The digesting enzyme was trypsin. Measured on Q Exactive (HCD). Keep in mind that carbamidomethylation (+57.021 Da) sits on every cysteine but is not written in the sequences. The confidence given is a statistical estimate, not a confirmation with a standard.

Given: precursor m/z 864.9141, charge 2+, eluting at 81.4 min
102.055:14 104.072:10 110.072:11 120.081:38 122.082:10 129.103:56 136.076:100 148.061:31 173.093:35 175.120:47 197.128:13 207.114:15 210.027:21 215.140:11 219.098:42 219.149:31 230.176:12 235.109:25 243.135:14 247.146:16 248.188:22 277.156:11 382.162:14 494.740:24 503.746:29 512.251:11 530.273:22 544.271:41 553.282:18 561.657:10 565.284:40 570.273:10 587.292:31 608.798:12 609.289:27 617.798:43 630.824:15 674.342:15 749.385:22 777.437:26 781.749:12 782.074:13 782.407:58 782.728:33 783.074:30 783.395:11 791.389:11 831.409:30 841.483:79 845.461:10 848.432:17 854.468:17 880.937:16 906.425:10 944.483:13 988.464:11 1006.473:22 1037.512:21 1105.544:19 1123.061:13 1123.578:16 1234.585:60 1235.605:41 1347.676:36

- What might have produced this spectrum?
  {"RFNFPENTVELYAE": "very high"}

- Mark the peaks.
  102.055 is Imm-E; 120.081 is Imm-F; 136.076 is Imm-Y; 148.061 is y1; 219.098 is y2; 382.162 is y3; 494.740 is b8-H2O++; 503.746 is b8++; 544.271 is b9-H2O++; 553.282 is b9++; 565.284 is b4; 608.798 is b10-H2O++; 609.289 is b10-NH3++; 617.798 is b10++; 674.342 is b11++; 791.389 is b6; 988.464 is b8-H2O; 1006.473 is b8; 1105.544 is b9; 1234.585 is b10; 1347.676 is b11

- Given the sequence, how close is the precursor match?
  The computed m/z is 864.9150; the error is therefore -1.1 ppm.

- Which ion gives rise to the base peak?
  Peak m/z 136.076 -> Imm-Y: the immonium ion of tyrosine.